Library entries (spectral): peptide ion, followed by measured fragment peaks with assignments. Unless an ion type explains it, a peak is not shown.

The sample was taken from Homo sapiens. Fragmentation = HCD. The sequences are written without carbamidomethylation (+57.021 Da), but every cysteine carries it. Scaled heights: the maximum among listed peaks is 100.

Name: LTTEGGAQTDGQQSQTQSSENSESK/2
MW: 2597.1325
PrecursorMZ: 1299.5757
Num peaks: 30
197.128 5 b2-18
215.139 5 b2
234.145 30 y2
298.175 9 b3-18
314.147 7 int. GQQ
345.177 7 y3-18
363.186 8 y3
450.220 28 y4
564.266 44 y5
630.305 11 b7
693.303 23 y6
740.358 18 b8-18
758.365 20 b8
780.338 67 y7
842.391 7 b9-17
859.418 8 b9
867.367 100 y8
974.437 25 b10
978.394 10 y9-17
995.429 28 y9
1096.480 73 y10
1192.499 7 y23^2
1224.521 9 y11
1290.571 11 precursor-18^2
1291.056 20 precursor-17^2
1311.564 55 y12
1422.601 8 y13-17
1439.601 22 y13
1603.705 8 b16
1739.715 22 y16
Conf.: 99%